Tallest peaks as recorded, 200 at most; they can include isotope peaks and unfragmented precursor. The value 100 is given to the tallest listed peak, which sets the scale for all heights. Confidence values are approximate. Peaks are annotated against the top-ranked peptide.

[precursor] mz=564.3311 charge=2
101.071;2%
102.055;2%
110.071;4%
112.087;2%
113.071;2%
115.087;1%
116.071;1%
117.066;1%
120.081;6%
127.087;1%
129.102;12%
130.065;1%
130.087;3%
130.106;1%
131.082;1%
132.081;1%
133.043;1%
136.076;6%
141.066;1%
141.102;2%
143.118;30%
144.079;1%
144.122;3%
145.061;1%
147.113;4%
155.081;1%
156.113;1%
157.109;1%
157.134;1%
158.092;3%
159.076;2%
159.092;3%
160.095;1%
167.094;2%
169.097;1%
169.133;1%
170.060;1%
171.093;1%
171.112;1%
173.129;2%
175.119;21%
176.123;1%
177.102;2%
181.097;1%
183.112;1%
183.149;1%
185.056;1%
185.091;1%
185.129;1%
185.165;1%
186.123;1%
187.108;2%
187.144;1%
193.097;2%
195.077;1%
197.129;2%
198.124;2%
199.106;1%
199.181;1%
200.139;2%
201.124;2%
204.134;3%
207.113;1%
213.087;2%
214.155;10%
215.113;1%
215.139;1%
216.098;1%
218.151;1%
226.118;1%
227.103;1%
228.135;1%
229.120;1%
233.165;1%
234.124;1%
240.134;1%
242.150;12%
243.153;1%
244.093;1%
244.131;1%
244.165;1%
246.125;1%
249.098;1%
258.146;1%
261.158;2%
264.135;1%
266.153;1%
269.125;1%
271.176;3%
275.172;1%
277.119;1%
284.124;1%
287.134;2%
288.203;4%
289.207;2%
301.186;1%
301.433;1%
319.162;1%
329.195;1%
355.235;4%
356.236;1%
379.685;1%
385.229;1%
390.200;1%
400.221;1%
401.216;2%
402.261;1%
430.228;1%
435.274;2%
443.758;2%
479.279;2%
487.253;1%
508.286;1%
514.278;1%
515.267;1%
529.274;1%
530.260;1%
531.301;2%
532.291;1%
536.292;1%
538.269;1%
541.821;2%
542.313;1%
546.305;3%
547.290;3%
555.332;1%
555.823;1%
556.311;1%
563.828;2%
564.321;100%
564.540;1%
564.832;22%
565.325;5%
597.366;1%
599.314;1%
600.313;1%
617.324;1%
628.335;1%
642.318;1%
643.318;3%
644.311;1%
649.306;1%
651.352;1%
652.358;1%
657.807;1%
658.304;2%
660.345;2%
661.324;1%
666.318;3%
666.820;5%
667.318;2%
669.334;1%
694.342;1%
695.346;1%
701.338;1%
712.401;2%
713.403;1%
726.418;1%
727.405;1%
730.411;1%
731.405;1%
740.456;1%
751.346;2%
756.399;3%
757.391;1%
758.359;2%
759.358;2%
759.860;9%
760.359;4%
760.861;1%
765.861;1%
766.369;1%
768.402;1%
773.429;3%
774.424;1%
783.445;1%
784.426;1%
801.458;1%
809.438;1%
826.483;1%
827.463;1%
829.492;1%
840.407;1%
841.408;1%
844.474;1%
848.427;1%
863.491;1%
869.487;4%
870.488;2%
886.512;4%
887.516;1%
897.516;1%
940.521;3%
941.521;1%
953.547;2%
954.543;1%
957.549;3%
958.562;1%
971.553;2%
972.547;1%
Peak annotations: a1+ (143.118), y1+ (175.119), b2+ (242.150), a2+ (214.155), y7-NH3+ (869.487), b3+ (355.235), y7+ (886.512), y8-NH3+ (940.521), y8+ (957.549), y1-NH3+ (158.092), y6-NH3+ (756.399), y6+ (773.429), a1+ M+1 (144.122), y5-NH3+ (643.318), Imm-E (102.055), y5+ (660.345), y7++ (443.758), b8+ (953.547), Imm-R-NH3 (112.087), y7-NH3+ M+1 (870.488), y8++ (479.279), y4+ (531.301), y3+ (402.261), precursor-NH3++ (555.823), y8-NH3+ M+1 (941.521), y7+ M+1 (887.516), y1+ M+1 (176.123), b1+ (171.112), precursor-H2O++ (555.332), y4-NH3+ (514.278), y4++ (266.153), int(AL-CO) (157.134), b2+ M+1 (243.153), b3+ M+1 (356.236), y1-H2O+ (157.109), b5+ (597.366), b8+ M+1 (954.543), y3-NH3+ (385.229), int(AL) (185.129)
Candidate peptides:
#1 [Carbamidomethyl]-IALLEEARR, probability 85%
Modifications: carbamidomethylation on the N-terminus; Chemical formula: C48H86N16O15; Calculated monoisotopic mass: 1126.6459 Da; Matched intensity: 28%; Backbone bonds with an ion: 7 of 8; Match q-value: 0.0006; Protein match: Ezrin (EZR, F7BPT4); Observed mass: 1126.648 Da

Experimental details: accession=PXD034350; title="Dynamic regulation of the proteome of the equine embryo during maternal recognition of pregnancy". Species: Equus caballus. Conditions of this sample: material: embryo (conceptus). Enzyme used for proteolysis: trypsin. Instrument: Q Exactive HF, HCD.